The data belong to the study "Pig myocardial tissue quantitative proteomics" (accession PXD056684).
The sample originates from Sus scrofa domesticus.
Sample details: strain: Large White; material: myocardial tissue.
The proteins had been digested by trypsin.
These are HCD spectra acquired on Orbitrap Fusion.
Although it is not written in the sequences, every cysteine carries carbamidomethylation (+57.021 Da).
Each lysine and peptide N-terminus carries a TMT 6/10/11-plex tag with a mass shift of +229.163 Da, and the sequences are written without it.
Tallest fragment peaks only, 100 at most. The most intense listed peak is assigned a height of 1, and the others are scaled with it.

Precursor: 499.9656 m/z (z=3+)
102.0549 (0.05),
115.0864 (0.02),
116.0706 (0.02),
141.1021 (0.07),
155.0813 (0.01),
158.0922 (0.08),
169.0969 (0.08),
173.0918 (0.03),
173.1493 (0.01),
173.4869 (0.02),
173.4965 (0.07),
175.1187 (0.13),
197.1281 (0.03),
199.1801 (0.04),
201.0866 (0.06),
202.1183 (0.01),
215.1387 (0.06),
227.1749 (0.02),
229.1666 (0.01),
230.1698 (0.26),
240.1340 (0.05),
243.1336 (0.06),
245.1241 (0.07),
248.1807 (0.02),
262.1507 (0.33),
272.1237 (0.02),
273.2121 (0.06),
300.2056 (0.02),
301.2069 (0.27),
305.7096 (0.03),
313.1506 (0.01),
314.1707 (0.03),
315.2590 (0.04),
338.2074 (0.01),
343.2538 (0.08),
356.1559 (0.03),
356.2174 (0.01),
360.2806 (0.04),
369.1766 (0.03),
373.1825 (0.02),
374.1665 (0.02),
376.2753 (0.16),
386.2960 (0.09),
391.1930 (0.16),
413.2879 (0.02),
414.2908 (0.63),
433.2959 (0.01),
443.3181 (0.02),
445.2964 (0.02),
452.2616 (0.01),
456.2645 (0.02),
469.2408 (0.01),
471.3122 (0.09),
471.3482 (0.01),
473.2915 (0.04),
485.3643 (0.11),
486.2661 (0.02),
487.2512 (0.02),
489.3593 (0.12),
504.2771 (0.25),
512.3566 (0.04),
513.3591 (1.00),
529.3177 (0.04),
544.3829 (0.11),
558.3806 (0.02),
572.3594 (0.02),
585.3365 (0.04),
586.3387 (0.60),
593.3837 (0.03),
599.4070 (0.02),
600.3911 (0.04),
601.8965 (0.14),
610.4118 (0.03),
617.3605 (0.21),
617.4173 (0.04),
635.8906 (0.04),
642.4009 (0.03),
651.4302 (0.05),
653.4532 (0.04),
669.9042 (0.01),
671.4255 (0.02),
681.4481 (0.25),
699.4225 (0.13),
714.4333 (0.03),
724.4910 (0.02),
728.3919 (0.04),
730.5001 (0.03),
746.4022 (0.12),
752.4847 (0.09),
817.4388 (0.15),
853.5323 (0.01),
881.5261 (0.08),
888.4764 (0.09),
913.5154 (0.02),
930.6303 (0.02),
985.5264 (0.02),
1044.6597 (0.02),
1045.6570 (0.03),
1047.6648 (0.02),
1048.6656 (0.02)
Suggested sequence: ALVPAAELLESR
Confidence: 0.99
Modified residues: only the fixed ones
Chemical formula: C64[13C]4H117N16[15N]O20
Theoretical neutral mass: 1496.8765 Da
Matched intensity: 67%
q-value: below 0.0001
Precursor neutral mass: 1496.875 Da
Explained peaks: 102.0549 is imm(E), 141.1021 is int(PA-CO), 158.0922 is y1-NH3+, 169.0969 is int(PA), 173.0918 is int(AE-CO), 175.1187 is y1+, 197.1281 is int(VP), 199.1801 is int(LL-CO), 201.0866 is int(AE), 215.1387 is int(EL-CO), 227.1749 is int(LL), 230.1698 is cleaved tag, 240.1340 is int(PAA), 243.1336 is int(EL), 245.1241 is y2-NH3+, 262.1507 is y2+, 272.1237 is int(AAE), 273.2121 is a1+, 301.2069 is b1+, 314.1707 is int(AEL), 338.2074 is int(ELL-H2O), 356.2174 is int(ELL), 369.1766 is int(PAAE), 373.1825 is y3-H2O+, 374.1665 is y3-NH3+, 386.2960 is a2+, 391.1930 is y3+, 414.2908 is b2+, 485.3643 is a3+, 486.2661 is y4-H2O+, 487.2512 is y4-NH3+, 504.2771 is y4+, 513.3591 is b3+, 610.4118 is b4+, 617.3605 is y5+, 653.4532 is a5+, 681.4481 is b5+, 724.4910 is a6+, 728.3919 is y6-H2O+, 746.4022 is y6+, 752.4847 is b6+, 817.4388 is y7+, 853.5323 is a7+, 881.5261 is b7+, 888.4764 is y8+, 985.5264 is y9+